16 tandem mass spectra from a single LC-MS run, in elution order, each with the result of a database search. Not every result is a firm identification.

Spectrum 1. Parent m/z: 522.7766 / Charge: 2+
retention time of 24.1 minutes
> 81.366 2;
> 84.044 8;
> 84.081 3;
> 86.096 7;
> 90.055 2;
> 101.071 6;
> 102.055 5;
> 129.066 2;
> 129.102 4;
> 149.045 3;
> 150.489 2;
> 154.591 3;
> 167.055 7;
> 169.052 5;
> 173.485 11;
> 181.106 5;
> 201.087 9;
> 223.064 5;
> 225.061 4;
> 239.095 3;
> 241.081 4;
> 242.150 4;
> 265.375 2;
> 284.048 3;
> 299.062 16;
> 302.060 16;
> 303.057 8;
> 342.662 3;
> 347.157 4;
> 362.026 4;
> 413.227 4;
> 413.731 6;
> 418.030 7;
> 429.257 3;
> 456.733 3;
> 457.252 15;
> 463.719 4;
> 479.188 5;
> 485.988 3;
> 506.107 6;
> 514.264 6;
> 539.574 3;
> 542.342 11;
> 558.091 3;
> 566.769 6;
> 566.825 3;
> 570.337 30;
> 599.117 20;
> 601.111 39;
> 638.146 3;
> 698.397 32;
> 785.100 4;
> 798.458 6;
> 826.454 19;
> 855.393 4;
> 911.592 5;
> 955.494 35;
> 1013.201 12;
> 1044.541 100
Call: RQTALQQEA, fair
Fragment annotation: y1 90.055, y3 347.157, b4 457.252, b5 570.337, b6 698.397, b7 826.454, b7 2+ 413.731, b8 955.494, y2-H2O 201.087, a4 429.257, a5 542.342, a7 798.458, prec-NH3 2+ 514.264, prec 1044.541, immonium E-H2O 84.044, immonium L/I 86.096, immonium Q 101.071, immonium E 102.055

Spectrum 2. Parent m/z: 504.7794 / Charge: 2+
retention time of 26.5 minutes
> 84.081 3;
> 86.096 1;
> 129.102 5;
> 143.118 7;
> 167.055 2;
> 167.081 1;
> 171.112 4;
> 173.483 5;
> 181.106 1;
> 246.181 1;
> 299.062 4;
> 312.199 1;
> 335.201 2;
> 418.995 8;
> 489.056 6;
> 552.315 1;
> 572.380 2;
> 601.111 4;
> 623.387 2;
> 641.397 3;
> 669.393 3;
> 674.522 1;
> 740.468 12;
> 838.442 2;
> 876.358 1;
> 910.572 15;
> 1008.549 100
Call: unidentified

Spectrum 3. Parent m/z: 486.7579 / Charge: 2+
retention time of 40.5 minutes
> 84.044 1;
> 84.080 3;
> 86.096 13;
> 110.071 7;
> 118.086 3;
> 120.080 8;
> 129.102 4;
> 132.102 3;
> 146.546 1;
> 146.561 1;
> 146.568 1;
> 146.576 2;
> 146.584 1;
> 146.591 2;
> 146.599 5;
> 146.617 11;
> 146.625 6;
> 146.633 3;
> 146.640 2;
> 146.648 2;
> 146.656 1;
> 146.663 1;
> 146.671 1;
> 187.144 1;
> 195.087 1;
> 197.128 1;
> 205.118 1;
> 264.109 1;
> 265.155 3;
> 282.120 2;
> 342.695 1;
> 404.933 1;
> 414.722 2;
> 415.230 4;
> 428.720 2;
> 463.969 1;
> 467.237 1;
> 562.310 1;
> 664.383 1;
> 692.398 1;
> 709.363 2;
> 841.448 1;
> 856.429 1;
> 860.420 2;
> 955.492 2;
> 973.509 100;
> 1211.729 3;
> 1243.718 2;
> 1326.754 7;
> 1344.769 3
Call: unidentified

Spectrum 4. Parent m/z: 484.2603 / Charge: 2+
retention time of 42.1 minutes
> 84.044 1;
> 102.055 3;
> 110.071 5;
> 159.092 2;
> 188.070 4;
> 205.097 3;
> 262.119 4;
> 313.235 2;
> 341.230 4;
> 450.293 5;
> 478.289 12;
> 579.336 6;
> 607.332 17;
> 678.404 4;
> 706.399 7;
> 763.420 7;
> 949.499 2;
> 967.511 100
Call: RLAHEVGW, good
Fragment annotation: y1 205.097, y2 262.119, b3 341.230, b4 478.289, b5 607.332, b6 706.399, b7 763.420, a3 313.235, a4 450.293, a5 579.336, a6 678.404, prec 967.511, immonium E-H2O 84.044, immonium E 102.055, immonium H 110.071, immonium W 159.092

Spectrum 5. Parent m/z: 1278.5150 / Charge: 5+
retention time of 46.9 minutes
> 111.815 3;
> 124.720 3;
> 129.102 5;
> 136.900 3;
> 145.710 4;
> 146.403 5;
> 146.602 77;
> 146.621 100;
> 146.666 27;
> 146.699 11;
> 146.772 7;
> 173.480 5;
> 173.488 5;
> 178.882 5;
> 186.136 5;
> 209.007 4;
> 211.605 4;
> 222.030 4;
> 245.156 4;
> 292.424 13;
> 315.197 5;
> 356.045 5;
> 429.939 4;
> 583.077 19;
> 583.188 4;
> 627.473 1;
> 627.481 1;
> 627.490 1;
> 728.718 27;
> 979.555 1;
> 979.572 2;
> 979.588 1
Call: no peptide assigned

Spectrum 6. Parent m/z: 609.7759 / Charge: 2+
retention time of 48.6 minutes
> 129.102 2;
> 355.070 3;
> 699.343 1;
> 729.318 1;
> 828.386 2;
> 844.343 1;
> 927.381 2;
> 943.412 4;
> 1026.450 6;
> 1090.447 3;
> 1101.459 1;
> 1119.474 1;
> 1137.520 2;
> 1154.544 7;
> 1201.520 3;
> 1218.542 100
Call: KM(ox)DYNSFQAV, good
Fragment annotation: y7 828.386, y8 943.412, y9 1090.447, b9 1101.459, y9-CH4SO 1026.450, prec 1218.542

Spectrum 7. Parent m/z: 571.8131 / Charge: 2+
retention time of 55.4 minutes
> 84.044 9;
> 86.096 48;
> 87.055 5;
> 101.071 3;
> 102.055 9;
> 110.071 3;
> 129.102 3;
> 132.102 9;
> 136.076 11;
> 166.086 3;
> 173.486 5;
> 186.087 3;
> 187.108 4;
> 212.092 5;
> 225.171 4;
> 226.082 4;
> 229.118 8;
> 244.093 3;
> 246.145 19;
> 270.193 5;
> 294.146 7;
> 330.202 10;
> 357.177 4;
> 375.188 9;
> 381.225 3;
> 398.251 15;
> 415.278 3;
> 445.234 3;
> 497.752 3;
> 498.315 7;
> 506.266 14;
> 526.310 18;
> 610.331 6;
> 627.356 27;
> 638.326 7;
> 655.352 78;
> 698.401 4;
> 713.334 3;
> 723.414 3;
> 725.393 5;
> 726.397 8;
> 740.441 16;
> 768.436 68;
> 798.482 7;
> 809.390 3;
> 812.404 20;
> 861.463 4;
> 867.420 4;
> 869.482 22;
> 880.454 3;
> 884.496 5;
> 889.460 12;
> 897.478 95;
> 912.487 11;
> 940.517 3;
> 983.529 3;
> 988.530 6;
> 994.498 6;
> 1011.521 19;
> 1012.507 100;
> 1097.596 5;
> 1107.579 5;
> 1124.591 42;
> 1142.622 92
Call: RLQQEIENL, good; IRQQELENL, speculative
More than one sequence is compatible with the scan.
Fragment annotation for the first candidate: y1 132.102, y2 246.145, y3 375.188, b2 270.193, b3 398.251, b4 526.310, b5 655.352, b6 768.436, b7 897.478, b8 1011.521, b8 2+ 506.266, y2-NH3 229.118, y3-H2O 357.177, b3-NH3 381.225, b5-NH3 638.326, b7-NH3 880.454, b8-NH3 994.498, b8-NH3 2+ 497.752, a4 498.315, a5 627.356, a6 740.441, a7 869.482, a8 983.529, prec 1142.622, int EN-H2O 226.082, int EN 244.093, immonium E-H2O 84.044, immonium L/I 86.096, immonium N 87.055, immonium Q 101.071, immonium E 102.055

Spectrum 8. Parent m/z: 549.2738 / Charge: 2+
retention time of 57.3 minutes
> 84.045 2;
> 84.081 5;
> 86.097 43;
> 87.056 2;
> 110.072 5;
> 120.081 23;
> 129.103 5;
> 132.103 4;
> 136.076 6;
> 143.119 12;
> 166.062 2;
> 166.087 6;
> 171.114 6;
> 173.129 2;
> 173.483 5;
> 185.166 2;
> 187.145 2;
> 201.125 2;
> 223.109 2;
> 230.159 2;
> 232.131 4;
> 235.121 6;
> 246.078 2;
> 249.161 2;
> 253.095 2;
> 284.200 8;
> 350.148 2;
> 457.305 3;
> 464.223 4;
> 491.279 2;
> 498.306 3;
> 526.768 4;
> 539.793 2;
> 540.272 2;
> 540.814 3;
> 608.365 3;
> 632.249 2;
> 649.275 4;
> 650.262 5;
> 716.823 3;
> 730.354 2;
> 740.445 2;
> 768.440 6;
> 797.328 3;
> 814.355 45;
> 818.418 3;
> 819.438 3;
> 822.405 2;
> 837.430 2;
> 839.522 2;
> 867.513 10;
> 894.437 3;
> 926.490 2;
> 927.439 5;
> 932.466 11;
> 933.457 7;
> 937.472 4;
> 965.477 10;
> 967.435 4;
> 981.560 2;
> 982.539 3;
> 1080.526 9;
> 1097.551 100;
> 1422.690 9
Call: GLIPHDQGNF, fair
Fragment annotation: y1 166.087, y7 814.355, y8 927.439, y8 2+ 464.223, b2 171.114, b3 284.200, b8 818.418, b9 932.466, y6-H2O 2+ 350.148, y7-NH3 797.328, a2 143.119, prec-H2O 2+ 540.272, prec 1097.551, int PHDQGN 649.275, immonium Q-NH3 84.045, immonium L/I 86.097, immonium N 87.056, immonium H 110.072, immonium F 120.081
Apparently also in the isolation window: RLVEVNGVNV, 2+, precursor 549.82. Ions: y2 232.131, b4 498.306, b7 768.440, b8 867.513, b9 981.560

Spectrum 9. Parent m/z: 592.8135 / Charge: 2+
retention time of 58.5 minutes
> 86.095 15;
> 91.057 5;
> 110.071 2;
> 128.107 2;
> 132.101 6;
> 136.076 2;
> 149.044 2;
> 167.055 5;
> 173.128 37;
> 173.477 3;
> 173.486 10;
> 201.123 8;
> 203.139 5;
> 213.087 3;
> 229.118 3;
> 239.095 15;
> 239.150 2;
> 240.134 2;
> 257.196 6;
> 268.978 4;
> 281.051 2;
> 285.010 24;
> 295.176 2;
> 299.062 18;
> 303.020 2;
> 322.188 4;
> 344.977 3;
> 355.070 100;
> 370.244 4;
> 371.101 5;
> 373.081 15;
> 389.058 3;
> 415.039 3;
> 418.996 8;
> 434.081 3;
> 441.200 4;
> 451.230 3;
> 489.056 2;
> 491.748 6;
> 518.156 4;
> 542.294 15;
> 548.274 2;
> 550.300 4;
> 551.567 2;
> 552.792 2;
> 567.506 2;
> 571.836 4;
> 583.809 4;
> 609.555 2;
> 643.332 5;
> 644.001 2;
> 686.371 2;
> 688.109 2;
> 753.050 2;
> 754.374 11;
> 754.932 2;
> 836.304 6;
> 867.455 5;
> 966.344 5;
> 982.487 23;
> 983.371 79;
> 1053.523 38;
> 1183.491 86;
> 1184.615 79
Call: KQIGDPDLDAI, good
Fragment annotation: y1 132.101, y2 203.139, y6 643.332, b3 370.244, b5 542.294, b7 754.374, b8 867.455, b9 982.487, b9 2+ 491.748, b10 1053.523, b2-H2O 239.150, b2-NH3 240.134, prec-H2O 2+ 583.809, prec 1184.615, immonium L/I 86.095

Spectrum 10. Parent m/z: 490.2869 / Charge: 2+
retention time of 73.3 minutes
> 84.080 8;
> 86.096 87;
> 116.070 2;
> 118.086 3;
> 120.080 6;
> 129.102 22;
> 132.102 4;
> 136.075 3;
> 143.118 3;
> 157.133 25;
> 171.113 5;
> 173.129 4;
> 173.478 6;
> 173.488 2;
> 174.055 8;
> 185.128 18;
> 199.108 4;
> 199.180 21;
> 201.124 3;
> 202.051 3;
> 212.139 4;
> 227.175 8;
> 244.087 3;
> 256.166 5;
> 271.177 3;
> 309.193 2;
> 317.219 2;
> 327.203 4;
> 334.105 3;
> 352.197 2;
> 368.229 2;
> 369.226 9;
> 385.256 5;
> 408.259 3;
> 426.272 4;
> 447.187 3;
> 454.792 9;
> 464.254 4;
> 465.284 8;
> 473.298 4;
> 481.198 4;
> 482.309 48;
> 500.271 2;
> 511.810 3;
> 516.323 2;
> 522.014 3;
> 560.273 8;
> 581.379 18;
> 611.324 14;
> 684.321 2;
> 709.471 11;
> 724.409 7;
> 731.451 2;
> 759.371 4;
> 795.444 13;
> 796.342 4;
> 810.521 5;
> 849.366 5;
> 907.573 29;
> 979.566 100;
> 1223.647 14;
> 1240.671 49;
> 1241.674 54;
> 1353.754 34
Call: ALALFM(ox)KGL, firm
Fragment annotation: y1 132.102, y3 317.219, y4 464.254, y5 611.324, y6 724.409, y7 795.444, b2 185.128, b3 256.166, b5 516.323, y2-H2O 171.113, y7-CH4SO 731.451, a2 157.133, prec 979.566, immonium K-NH3 84.080, immonium L/I 86.096, immonium F 120.080
Apparently also in the isolation window: ALSDISDM(ox)L, 2+, precursor 490.73. Ions: y4 481.198, b5 500.271, y7 796.342, b8 849.366

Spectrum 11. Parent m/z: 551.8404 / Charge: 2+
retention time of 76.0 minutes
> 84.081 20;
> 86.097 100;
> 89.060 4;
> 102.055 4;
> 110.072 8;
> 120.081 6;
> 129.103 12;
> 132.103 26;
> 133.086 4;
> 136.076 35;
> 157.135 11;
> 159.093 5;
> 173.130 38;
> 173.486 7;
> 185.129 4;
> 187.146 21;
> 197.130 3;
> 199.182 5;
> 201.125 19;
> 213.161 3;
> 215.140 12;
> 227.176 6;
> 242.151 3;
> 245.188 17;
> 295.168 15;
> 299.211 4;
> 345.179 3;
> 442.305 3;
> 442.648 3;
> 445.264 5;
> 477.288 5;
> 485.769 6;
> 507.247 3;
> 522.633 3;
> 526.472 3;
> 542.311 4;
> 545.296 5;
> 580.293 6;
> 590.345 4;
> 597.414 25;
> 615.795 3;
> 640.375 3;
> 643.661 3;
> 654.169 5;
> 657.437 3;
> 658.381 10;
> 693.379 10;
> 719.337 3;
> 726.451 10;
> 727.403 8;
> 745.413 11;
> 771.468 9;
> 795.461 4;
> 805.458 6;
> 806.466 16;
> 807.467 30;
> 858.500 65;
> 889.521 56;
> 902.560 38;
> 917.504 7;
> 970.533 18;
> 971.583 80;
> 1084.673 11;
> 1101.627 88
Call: TVSTVGISIIL, good
Fragment annotation: y1 132.103, y2 245.188, y9 902.560, b2 201.125, b6 545.296, b7 658.381, b8 745.413, b9 858.500, b10 971.583, y2-H2O 227.176, b7-H2O 640.375, b8-H2O 727.403, a2 173.130, int STVG 345.179, immonium L/I 86.097
Apparently also in the isolation window: TIYEPVIRL, 2+, precursor 552.33. Ions: b2 215.140, b4 507.247, y5 597.414, y6 726.451, y7 889.521

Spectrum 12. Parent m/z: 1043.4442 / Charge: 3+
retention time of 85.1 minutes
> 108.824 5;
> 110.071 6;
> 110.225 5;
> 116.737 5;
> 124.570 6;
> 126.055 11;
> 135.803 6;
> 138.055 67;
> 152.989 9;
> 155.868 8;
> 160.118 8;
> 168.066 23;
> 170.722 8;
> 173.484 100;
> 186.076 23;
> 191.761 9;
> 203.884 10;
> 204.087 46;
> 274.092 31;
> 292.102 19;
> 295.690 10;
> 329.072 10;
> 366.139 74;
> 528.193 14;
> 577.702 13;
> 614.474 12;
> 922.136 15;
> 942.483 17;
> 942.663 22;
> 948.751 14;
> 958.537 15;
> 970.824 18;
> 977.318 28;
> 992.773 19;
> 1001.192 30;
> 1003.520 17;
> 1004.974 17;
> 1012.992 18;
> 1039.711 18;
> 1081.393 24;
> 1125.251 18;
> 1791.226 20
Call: no confident match

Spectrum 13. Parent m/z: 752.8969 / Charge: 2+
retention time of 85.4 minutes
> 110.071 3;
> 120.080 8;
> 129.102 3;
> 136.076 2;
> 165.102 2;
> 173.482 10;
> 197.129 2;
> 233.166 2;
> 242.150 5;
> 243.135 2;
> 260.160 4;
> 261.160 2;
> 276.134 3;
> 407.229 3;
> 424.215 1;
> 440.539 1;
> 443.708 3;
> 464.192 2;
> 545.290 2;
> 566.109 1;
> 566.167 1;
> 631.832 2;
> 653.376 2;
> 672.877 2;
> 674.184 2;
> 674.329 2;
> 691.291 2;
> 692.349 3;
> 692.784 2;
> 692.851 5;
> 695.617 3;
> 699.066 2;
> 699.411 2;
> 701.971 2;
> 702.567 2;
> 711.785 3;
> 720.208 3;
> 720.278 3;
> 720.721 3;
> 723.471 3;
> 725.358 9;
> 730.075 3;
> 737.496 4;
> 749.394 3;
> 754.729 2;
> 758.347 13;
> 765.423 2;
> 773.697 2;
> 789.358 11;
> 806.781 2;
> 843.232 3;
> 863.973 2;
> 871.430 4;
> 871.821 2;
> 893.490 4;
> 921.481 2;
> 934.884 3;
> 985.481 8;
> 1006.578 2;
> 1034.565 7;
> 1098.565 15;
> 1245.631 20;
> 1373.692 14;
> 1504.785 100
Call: RM(ox)LQEDPVLFQL, firm
Fragment annotation: y2 260.160, y3 407.229, b4 545.290, b5 674.329, b6 789.358, b7 2+ 443.708, b8 985.481, b9 1098.565, b10 1245.631, b11 1373.692, y2-H2O 242.150, y2-NH3 243.135, y6-NH3 699.411, b6-CH4SO 725.358, b8-CH4SO 921.481, b9-CH4SO 1034.565, prec 1504.785, immonium F 120.080

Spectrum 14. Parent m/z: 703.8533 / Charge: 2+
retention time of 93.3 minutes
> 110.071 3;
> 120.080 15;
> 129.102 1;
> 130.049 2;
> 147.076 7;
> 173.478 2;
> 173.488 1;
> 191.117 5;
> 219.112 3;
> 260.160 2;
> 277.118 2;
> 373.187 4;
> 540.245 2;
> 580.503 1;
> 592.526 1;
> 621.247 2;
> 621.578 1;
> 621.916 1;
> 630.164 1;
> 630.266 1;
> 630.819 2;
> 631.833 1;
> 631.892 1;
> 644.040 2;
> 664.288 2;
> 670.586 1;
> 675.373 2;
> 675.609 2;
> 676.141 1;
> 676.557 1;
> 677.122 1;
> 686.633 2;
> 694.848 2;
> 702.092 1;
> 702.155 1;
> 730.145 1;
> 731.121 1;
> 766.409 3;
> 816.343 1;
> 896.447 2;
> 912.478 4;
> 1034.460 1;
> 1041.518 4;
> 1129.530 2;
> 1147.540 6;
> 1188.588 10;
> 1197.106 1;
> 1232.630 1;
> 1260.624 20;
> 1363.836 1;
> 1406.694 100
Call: FAFESDLHSLLQ, good
Fragment annotation: y1 147.076, y2 260.160, y8 912.478, y9 1041.518, y10 1188.588, b2 219.112, b9 1034.460, b10 1147.540, b11 1260.624, b11 2+ 630.819, y1-NH3 130.049, b10-H2O 1129.530, a2 191.117, a11 1232.630, prec-H2O 2+ 694.848, prec 1406.694, immonium H 110.071, immonium F 120.080

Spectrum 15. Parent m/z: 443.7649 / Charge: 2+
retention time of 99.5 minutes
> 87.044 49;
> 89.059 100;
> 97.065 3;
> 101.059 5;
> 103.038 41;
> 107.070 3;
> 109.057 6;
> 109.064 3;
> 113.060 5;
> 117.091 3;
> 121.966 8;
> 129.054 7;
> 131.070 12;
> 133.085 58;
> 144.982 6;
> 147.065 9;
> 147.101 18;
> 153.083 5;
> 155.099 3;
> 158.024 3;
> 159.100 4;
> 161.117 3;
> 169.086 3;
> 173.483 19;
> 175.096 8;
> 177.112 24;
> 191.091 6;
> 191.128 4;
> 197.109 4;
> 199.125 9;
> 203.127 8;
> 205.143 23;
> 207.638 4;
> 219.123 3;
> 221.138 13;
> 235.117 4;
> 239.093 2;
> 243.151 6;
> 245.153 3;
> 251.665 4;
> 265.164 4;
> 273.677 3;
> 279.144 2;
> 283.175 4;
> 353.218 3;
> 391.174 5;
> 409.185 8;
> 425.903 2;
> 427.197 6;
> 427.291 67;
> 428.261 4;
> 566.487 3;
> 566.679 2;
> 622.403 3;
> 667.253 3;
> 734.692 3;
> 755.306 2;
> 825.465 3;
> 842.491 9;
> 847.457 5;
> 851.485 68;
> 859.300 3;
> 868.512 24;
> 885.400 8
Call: none found

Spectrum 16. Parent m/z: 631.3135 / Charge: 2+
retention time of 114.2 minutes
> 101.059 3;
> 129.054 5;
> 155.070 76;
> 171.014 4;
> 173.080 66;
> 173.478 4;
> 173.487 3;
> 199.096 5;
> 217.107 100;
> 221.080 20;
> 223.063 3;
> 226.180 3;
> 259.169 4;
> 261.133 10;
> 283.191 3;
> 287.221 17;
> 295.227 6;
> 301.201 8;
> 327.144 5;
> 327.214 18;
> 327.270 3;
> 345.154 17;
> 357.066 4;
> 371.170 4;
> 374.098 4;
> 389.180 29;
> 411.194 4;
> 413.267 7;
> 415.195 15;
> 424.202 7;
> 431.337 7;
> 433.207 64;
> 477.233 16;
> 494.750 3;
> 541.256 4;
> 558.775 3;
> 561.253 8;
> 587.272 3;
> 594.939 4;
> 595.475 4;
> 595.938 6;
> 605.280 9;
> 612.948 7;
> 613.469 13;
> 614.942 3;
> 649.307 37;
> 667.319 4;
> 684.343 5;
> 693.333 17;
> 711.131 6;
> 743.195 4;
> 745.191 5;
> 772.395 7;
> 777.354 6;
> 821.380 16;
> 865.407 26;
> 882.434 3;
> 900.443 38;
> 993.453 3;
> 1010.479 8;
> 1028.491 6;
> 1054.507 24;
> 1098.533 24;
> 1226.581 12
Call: unidentified

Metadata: Sample species: Homo sapiens. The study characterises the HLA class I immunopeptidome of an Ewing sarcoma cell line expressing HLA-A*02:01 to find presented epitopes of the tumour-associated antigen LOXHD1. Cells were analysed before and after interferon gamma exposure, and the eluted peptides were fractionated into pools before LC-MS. HLA-I complexes from SK-N-MC/HLA-A*02:01 cells were immunoprecipitated (bb7.2 then w6/32) and acid-eluted. Peptides were fractionated on monolithic C18 RP-HPLC into pools, then analysed label-free on an Orbitrap Fusion. Experimental condition: run type: fraction series; strain: SK-N-MC expressing HLA-A*02:01; material: cells; health: Ewing sarcoma; treatment: untreated; extract: HLA class I peptides (bb7.2 immunoprecipitation); fraction: 9. Enzyme field: none; sample not digested. Instrument of acquisition: Orbitrap Fusion.